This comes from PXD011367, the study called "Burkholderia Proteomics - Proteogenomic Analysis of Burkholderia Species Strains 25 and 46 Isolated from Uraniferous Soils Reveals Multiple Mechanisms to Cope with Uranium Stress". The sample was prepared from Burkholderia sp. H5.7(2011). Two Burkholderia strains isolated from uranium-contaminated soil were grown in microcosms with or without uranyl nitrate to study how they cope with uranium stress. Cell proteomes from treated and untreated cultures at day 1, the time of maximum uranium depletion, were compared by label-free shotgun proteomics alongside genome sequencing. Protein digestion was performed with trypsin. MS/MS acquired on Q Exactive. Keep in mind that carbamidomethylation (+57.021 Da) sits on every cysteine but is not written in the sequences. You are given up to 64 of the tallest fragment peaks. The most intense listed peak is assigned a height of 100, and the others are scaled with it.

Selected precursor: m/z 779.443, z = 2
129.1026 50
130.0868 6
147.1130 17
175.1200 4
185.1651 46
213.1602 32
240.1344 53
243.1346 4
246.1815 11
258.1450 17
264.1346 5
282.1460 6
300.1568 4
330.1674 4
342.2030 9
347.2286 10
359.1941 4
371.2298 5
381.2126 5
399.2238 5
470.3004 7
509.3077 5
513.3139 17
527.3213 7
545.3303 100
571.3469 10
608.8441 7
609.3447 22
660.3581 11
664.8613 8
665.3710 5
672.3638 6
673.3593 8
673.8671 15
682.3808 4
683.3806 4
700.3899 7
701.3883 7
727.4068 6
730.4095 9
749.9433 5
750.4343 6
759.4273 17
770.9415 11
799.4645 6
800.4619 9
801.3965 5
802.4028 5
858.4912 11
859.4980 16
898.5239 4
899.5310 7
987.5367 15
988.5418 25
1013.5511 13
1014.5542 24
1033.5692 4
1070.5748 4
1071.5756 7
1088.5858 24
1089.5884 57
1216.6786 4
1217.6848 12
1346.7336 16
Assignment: VIEKTEVVDPTTVK
Certainty: 0.99
Formula: C69H120N16O24 | Share of listed intensity explained: 62% | Backbone bonds with an ion: 11 of 13 | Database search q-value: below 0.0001 | Protein: Glutathione-binding protein GsiB (DM43_1087, A0AA88YXM1) | Observed mass: 1556.871 Da | Order taken from the database: V1-I2, P10-T11
Fragment matches: 147.1130 -> y1, 246.1815 -> y2, 347.2286 -> y3, 545.3303 -> y5, 660.3581 -> y6, 759.4273 -> y7, 858.4912 -> y8, 987.5367 -> y9, 1088.5858 -> y10, 1216.6786 -> y11, 608.8441 -> y11++, 673.3593 -> y12++, 213.1602 -> b2, 342.2030 -> b3, 470.3004 -> b4, 571.3469 -> b5, 700.3899 -> b6, 799.4645 -> b7, 898.5239 -> b8, 1013.5511 -> b9, 129.1026 -> y1-H2O, 130.0868 -> y1-NH3, 527.3213 -> y5-H2O, 1070.5748 -> y10-H2O, 682.3808 -> b6-H2O, 185.1651 -> a2, 240.1344 -> internal-EK-H2O, 243.1346 -> internal-IE, 258.1450 -> internal-EK, 282.1460 -> internal-PTT-H2O, 300.1568 -> internal-PTT, 330.1674 -> internal-TEV, 359.1941 -> internal-EKT, 371.2298 -> internal-IEK, 399.2238 -> internal-PTTV